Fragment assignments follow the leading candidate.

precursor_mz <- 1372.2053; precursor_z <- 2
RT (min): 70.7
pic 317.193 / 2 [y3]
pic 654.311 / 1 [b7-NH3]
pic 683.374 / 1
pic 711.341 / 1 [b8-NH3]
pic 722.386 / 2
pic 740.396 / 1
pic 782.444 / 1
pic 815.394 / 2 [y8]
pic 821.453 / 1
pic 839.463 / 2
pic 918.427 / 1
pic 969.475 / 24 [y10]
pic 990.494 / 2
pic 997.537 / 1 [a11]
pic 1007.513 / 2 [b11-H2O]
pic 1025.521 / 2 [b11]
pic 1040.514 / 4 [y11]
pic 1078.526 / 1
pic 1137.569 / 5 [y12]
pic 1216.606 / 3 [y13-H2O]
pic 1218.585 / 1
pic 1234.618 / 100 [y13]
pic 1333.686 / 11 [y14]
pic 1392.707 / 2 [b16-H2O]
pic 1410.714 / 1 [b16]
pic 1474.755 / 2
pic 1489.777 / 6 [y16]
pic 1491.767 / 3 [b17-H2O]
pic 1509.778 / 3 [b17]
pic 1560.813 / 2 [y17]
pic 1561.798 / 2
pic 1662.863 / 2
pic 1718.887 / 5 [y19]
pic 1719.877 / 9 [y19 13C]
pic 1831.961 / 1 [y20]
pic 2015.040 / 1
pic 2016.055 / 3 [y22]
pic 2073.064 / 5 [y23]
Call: GLDLNSAGPSIGTAGVVPPAPGPQASDAAR
Estimated confidence: fairly confident, 90%
PTMs: none; Theoretical neutral mass: 2742.3937 Da; Mass error: +0.9 ppm; Share of listed intensity explained: 91%; From protein: Ysc84 actin-binding domain-containing protein (SMACR_08560, A0A8S9A4L9); Protein positions: 607-636; Protein's organism: Sordaria macrospora; Measured neutral mass: 2742.396 Da

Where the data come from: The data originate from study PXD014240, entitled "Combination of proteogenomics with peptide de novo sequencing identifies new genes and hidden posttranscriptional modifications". The sample was sourced from Sordaria macrospora. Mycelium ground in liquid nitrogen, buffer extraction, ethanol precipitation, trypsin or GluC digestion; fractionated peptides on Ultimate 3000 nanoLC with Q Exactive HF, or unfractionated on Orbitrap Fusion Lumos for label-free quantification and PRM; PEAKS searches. Sample details: strain: R19027 (wild type); genotype: wild type; genome: PRJNA391581; material: mycelium; time: 7 days; medium: BMM liquid medium; method: trypsin digestion, pH 8. The sample was digested using trypsin.